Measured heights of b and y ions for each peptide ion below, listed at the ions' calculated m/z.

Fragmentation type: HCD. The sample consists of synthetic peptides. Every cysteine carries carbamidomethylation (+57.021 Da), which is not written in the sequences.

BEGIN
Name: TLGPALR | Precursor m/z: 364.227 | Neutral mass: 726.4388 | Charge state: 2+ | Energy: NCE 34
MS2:
- {513.314, 14%} [y5+]
- {456.293, 100%} [y4+]
- {359.240, 42%} [y3+]
- {288.203, 1%} [y2+]
- {272.160, 5%} [b3+]
- {228.650, 41%} [y4++]
- {215.139, 2%} [b2+]
- {175.119, 30%} [y1+]
END

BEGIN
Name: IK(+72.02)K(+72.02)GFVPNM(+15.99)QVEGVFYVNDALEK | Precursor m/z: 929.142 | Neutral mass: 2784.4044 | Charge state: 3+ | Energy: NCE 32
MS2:
- {1482.747, 62%} [y13+]
- {1383.679, 69%} [y12+]
- {1303.672, 10%} [b10+]
- {1255.635, 18%} [b21++]
- {1254.636, 15%} [y11+]
- {1197.615, 24%} [y10+]
- {1098.547, 72%} [y9+]
- {951.478, 21%} [y8+]
- {914.535, 15%} [b7+]
- {817.482, 95%} [b6+]
- {788.415, 40%} [y7+]
- {718.413, 40%} [b5+]
- {689.346, 78%} [y6+]
- {652.339, 26%} [b10++]
- {599.311, 30%} [y10++]
- {588.310, 13%} [b9++]
- {575.304, 60%} [y5+]
- {514.324, 100%} [b3+]
- {476.243, 6%} [y8++]
- {460.277, 24%} [y4+]
- {409.245, 4%} [b6++]
- {389.239, 23%} [y3+]
- {314.207, 86%} [b2+]
- {276.155, 26%} [y2+]
- {147.113, 61%} [y1+]
END

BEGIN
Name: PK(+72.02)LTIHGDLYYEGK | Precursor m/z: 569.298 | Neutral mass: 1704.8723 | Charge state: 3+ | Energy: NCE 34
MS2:
- {1373.710, 2%} [b11+]
- {1295.627, 3%} [y11+]
- {1210.647, 11%} [b10+]
- {1081.495, 11%} [y9+]
- {1047.583, 10%} [b9+]
- {944.436, 43%} [y8+]
- {934.499, 8%} [b8+]
- {887.415, 10%} [y7+]
- {804.917, 8%} [y13++]
- {772.388, 9%} [y6+]
- {762.451, 4%} [b6+]
- {751.880, 4%} [b12++]
- {704.859, 5%} [y12++]
- {659.304, 12%} [y5+]
- {648.317, 4%} [y11++]
- {625.392, 16%} [b5+]
- {605.827, 16%} [b10++]
- {541.251, 29%} [y9++]
- {524.295, 46%} [b9++]
- {512.308, 30%} [b4+]
- {496.240, 16%} [y4+]
- {467.753, 100%} [b8++]
- {411.260, 24%} [b3+]
- {410.240, 7%} [b7++]
- {381.729, 18%} [b6++]
- {333.177, 14%} [y3+]
- {298.176, 40%} [b2+]
- {204.134, 60%} [y2+]
- {147.113, 27%} [y1+]
END

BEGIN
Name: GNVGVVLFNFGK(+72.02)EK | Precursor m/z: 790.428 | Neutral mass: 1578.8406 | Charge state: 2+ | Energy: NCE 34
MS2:
- {1309.715, 33%} [y11+]
- {1252.694, 12%} [y10+]
- {1153.625, 100%} [y9+]
- {1054.557, 84%} [y8+]
- {941.473, 86%} [y7+]
- {794.404, 42%} [y6+]
- {680.361, 39%} [y5+]
- {639.382, 1%} [b7+]
- {533.293, 42%} [y4+]
- {526.298, 7%} [b6+]
- {476.271, 18%} [y3+]
- {427.230, 26%} [b5+]
- {328.162, 33%} [b4+]
- {276.155, 8%} [y2+]
- {271.140, 23%} [b3+]
- {172.072, 66%} [b2+]
- {147.113, 6%} [y1+]
END

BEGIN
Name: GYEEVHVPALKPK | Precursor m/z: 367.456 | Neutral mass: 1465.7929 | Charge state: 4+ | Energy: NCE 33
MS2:
- {752.503, 4%} [y7+]
- {653.434, 47%} [y6+]
- {556.382, 22%} [y5+]
- {548.277, 15%} [b10++]
- {485.345, 20%} [y4+]
- {372.261, 21%} [y3+]
- {330.215, 3%} [y9+++]
- {327.221, 22%} [y6++]
- {297.192, 3%} [y8+++]
- {244.166, 100%} [y2+]
- {243.176, 2%} [y4++]
- {221.092, 8%} [b2+]
- {147.113, 68%} [y1+]
END

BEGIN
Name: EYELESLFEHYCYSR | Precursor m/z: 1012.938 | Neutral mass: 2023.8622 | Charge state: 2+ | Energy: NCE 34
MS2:
- {1732.764, 8%} [y13+]
- {1603.721, 15%} [y12+]
- {1490.637, 46%} [y11+]
- {1361.594, 67%} [y10+]
- {1277.568, 6%} [b10+]
- {1274.562, 31%} [y9+]
- {1161.478, 100%} [y8+]
- {1014.410, 47%} [y7+]
- {885.367, 75%} [y6+]
- {802.364, 6%} [y12++]
- {748.308, 41%} [y5+]
- {745.822, 5%} [y11++]
- {681.301, 6%} [y10++]
- {637.785, 6%} [y9++]
- {585.245, 25%} [y4+]
- {581.243, 5%} [y8++]
- {535.240, 13%} [b4+]
- {425.214, 7%} [y3+]
- {422.156, 48%} [b3+]
- {293.113, 48%} [b2+]
- {262.151, 13%} [y2+]
- {175.119, 43%} [y1+]
END